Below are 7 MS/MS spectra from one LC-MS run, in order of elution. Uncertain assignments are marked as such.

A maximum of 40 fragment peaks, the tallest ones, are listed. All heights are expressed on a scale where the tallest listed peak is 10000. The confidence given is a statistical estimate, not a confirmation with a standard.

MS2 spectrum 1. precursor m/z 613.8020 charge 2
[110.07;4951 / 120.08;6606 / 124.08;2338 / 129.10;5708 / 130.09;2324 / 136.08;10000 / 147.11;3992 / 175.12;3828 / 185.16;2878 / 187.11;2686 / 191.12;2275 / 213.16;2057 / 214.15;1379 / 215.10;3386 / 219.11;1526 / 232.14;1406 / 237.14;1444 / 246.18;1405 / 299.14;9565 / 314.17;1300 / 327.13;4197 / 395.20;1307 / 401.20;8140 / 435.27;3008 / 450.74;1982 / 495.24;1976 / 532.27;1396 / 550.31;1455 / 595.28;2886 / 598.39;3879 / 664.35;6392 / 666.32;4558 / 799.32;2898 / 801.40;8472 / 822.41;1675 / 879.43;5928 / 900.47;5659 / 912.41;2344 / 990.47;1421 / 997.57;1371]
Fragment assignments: immonium F at 120.08, y9 at 879.43, y6 at 666.32, y1 at 175.12, y5 at 595.28, a2 at 191.12, y10-H2O++ at 495.24, y8 at 822.41, b2 at 219.11, y10-NH3 at 990.47, y2 at 232.14
Interpretation: FAQGGVASFEGR isolated at M+1 (almost certain)
Residues whose order the peaks leave open: F1-A2, G5-V6, S8-E10

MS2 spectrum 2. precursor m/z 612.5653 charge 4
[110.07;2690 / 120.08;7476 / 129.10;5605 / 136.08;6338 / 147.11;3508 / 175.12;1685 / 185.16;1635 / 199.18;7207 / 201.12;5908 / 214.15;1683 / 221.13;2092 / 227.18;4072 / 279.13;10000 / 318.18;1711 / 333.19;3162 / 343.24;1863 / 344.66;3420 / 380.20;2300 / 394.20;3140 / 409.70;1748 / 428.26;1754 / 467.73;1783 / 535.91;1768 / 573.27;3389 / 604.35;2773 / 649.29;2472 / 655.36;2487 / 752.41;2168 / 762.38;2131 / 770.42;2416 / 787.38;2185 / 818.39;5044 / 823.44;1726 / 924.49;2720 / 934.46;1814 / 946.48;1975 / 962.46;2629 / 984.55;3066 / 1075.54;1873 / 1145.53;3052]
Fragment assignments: a2 at 199.18, y1-H2O at 129.10, y7 at 818.39, b2 at 227.18, y1 at 147.11, y10++ at 573.27, y10 at 1145.53, immonium H at 110.07, internal PHEDGI at 649.29, b10 at 1075.54, y7++ at 409.70
Interpretation: LLVVDPHEDGIIPTEPDDKSEK isolated at M+1 (about even)

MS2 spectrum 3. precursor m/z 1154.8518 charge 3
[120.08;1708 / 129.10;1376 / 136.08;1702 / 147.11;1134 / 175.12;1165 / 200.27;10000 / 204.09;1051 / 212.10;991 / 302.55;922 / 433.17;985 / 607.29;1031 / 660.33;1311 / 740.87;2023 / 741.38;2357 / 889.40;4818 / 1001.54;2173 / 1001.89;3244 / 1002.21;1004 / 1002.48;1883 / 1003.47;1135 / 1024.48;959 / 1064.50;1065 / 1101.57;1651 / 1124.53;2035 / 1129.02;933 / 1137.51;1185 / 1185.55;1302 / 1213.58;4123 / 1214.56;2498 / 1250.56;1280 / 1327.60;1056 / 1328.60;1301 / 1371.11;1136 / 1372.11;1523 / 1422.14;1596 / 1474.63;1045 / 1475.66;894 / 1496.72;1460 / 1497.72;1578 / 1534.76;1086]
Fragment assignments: y9 at 889.40, y12 at 1213.58, y10 at 1002.48, immonium F at 120.08, y25++ at 1422.14, y1-H2O at 129.10, y6 at 660.33, y13 at 1328.60, y22++ at 1250.56, y1 at 147.11, y19++ at 1064.50, y12++ at 607.29, y14 at 1475.66
Interpretation: SSNSNQTNQEDQNRPWVFN[+0.9840]PNIGGDENGNVK isolated at M+2 (highly likely)
Residues whose order the peaks leave open: S1-Q6, T7-Q9, E10-Q12, N13-V17, P20-N21, G23-D25, E26-V30

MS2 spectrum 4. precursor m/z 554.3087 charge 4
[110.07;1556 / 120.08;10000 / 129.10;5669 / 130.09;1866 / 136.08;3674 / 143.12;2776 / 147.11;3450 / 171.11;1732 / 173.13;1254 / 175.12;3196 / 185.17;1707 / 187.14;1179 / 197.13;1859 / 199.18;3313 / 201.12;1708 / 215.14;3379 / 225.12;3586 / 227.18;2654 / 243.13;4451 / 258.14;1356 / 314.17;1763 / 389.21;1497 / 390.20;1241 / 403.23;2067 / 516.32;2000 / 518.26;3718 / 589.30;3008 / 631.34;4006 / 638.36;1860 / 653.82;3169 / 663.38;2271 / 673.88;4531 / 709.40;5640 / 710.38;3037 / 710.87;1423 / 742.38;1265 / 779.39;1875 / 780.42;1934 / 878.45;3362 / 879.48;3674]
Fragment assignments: -
Interpretation: unidentified

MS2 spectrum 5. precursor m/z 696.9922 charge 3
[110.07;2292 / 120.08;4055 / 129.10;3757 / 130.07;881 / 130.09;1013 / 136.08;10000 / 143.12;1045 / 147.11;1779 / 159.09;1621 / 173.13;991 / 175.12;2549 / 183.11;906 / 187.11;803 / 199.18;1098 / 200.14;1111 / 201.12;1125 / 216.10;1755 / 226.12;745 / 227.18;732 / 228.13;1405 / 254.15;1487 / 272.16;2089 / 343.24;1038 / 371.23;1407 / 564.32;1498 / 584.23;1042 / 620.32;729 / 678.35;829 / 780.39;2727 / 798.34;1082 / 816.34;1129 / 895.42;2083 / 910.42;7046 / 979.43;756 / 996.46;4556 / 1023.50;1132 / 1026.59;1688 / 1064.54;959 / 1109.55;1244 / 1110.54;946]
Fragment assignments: immonium Y at 136.08, y8 at 996.46, immonium F at 120.08, y6 at 780.39, y1 at 175.12, y7 at 895.42, b2 at 216.10, y4 at 564.32, y9 at 1109.55, b8 at 816.34, b8-H2O at 798.34, b6-NH3 at 584.23
Interpretation: QSAENASQYLTDSEFLER isolated at M+1 (highly likely)
Residues whose order the peaks leave open: Q1-S2, A3-Q8, S13-E14, F15-E17

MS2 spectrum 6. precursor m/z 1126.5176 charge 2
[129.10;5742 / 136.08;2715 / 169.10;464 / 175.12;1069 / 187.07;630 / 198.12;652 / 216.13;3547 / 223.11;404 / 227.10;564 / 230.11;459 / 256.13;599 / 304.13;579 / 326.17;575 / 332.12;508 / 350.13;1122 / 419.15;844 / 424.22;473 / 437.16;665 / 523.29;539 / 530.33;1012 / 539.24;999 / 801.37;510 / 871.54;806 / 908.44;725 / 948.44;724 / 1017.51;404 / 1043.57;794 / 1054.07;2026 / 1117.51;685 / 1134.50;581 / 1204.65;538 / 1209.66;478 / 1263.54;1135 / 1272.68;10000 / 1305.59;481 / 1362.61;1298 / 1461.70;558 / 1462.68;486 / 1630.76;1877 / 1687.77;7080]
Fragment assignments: y12 at 1687.77, immonium Y at 136.08, y9 at 1362.61, y8 at 1263.54, b3 at 350.13, y1 at 175.12, b4-H2O at 419.15, y13++ at 908.44, y6 at 948.44, precursor-H2O++ at 1117.51, b4 at 437.16, b2 at 187.07, y7 at 1134.50, internal PEV at 326.17, y10 at 1461.70, y5 at 801.37, b3-H2O at 332.12
Interpretation: EGYSKPEVVEE[+57.0215]FYNYWR (more likely than not)

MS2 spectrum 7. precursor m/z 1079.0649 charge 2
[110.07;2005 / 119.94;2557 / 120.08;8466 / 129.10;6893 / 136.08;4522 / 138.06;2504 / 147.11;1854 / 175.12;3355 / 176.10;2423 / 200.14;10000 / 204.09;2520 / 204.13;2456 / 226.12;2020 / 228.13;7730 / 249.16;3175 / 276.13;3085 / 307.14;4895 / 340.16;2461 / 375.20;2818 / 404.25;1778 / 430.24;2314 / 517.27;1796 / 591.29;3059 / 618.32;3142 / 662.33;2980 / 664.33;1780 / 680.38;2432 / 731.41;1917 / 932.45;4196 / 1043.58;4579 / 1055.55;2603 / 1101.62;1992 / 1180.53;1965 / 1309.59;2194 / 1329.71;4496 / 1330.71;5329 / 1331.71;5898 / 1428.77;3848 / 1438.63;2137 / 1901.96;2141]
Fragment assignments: y1-H2O at 129.10, y12 at 1331.71, y13 at 1428.77, y2 at 204.13, y1 at 147.11, y4 at 404.25
Interpretation: ANDGELKPVDWETALLTVGK isolated at M+1 (about even)

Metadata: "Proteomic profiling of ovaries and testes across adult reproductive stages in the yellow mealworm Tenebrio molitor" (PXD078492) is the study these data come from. The sample analysed here came from Tenebrio molitor. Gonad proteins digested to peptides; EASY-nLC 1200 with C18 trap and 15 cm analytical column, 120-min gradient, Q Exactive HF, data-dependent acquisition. Experimental condition: material: ovary; time: 1 days post-eclosion. Proteins were proteolysed with trypsin. Fragmentation by HCD; spectra measured on Q Exactive HF.